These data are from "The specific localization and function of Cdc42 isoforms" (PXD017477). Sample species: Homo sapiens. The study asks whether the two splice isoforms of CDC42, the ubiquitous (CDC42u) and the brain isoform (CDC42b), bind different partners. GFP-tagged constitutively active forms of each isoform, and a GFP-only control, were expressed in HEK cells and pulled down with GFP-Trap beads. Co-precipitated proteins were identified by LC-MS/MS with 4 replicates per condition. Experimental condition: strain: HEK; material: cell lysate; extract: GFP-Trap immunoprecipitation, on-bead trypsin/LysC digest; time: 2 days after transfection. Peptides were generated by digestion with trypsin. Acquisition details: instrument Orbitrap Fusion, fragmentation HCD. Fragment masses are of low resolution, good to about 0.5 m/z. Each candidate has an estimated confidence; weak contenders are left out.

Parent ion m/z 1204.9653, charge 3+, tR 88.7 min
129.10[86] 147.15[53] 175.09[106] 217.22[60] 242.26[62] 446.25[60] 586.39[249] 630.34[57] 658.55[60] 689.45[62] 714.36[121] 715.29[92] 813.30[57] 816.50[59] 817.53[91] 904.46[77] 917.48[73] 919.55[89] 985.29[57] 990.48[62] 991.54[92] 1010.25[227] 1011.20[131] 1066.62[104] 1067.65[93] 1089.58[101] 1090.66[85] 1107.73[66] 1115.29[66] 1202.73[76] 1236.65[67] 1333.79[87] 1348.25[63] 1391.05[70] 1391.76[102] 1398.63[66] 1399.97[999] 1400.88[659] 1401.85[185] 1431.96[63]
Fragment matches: y1 +R = 175.09, y5 = 630.34, y9 = 1107.73, y21^3+ = 817.53, b2 +KL = 242.26, b8 = 919.55, b9 +F = 1066.62, b24^2+ = 1391.76, y9-18 = 1089.58, y9-18 isotope = 1090.66
First choice: KLVQTYSVFPNQDEMSDVVVQPYNSLLTLKR picked at isotope +1
Reliability: 85%
Modifications: none | Molecular formula: C162H259N41O50S | Share of listed intensity explained: 17% | Taxon: Homo sapiens | Observed mass: 3611.874 Da (M+1 peak) | Order taken from the database: K1-L2, V3-V8, N11-P22, Y23-N24, S25-L26, L27-K30